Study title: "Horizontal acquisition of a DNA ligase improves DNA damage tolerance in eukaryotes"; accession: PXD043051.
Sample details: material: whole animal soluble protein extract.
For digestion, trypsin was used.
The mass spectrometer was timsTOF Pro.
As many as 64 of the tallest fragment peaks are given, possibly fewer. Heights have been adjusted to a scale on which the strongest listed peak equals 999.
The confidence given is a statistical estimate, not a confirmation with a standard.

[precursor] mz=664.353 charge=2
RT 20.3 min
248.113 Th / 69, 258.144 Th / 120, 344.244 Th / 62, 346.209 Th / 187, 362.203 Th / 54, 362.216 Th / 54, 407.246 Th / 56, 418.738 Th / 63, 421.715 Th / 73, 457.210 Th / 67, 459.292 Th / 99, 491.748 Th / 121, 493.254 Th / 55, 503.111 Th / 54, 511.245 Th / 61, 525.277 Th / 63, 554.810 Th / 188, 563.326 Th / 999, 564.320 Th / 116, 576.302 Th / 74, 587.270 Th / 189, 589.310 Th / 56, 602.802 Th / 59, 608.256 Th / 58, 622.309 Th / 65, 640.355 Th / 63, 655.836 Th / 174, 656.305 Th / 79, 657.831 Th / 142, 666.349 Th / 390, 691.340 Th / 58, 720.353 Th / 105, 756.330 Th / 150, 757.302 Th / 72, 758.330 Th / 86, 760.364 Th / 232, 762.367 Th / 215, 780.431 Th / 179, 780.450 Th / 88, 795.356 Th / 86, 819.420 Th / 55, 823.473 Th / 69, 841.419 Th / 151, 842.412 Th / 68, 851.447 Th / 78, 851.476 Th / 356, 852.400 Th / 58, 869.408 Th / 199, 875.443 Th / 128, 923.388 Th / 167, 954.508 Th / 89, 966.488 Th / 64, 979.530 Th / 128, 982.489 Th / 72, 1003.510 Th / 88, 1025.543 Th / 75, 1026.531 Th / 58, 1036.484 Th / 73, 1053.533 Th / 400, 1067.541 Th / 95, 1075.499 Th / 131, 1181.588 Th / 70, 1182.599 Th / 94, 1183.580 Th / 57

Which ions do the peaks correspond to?
563.33	y_10^2
1053.53	b_10
869.41	b_8
554.81	y_10-17^2
346.21	y_3
655.84	prec-17^2
841.42	a_8
756.33	b_7
491.75	b_9^2
258.14	y_2-17
459.29	y_4
1182.60	b_11 13C
1025.54	a_10
982.49	b_9
1181.59	b_11

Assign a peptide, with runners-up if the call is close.
SDPDRANLLAQK (confidence 98%)

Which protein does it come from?
Signal recognition particle subunit SRP72 (EDS130_LOCUS15014, A0A814H1L2, Adineta ricciae), residues 505 to 516 (shared; other genes: 1).